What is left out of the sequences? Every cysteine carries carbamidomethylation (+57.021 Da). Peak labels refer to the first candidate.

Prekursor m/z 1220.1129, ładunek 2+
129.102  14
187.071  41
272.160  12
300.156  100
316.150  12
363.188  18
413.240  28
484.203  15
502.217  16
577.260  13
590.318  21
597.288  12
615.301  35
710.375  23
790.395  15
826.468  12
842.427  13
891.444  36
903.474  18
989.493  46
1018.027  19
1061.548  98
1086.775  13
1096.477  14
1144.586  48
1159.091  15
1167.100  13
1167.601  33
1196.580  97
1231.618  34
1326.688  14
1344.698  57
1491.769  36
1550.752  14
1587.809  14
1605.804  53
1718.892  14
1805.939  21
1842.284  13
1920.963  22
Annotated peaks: none
Proposed sequence: no confident match
Neutral mass: 2438.211 Da

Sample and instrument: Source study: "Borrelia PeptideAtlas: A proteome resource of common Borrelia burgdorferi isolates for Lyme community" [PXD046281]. In terms of species, the sample is from Borreliella burgdorferi. Recorded for this sample: run type: fraction series; strain: B31-5A4; extract: total proteome, high pH reversed-phase fractionation; fraction: fraction 10.